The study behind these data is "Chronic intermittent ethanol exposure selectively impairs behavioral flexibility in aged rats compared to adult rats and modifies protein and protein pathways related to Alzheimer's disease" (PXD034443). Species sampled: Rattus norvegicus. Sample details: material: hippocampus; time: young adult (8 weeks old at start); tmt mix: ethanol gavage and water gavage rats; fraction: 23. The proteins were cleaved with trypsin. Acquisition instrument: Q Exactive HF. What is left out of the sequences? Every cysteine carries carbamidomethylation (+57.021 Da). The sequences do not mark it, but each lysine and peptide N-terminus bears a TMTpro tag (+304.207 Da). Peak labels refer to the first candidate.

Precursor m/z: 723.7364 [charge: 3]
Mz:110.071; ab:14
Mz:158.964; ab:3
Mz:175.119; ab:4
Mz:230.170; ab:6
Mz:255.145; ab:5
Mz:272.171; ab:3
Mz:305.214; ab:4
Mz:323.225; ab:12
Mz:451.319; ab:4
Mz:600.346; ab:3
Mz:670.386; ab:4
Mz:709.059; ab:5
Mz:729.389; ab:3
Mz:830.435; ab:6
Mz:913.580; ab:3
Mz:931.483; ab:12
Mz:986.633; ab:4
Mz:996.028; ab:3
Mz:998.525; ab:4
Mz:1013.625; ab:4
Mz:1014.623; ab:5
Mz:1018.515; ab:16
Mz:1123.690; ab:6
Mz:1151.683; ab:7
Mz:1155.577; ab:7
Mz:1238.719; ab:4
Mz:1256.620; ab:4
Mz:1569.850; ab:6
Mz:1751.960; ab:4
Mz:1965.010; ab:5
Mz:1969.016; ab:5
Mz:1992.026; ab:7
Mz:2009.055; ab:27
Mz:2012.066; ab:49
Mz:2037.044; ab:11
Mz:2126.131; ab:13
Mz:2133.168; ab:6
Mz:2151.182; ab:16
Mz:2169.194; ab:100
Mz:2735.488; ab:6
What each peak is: y1 (175.119), y2 (272.171), y5 (600.346), y6 (729.389), y7 (830.435), y8 (931.483), y9 (1018.515), y10 (1155.577), y11 (1256.620), b5 (913.580), b6 (1014.623), b7 (1151.683), b8 (1238.719), b9(2+) (670.386), b11 (1569.850), y2-NH3 (255.145), b13-H2O (1751.960), a6 (986.633), a7 (1123.690), precursor (2169.194), immonium H (110.071), whole tag (305.214)
Candidates: {"RPELLTHSTTEVTQPR": "near certain"}
Formula: C87[13C]7H158N26[15N]2O30
Monoisotopic mass: 2168.1874 Da
Share of listed intensity explained: 55%
Backbone bonds with an ion: 9 of 15
Protein: General transcription factor II-I (Gtf2i, Q5U2Y1)
Position in protein: 521-536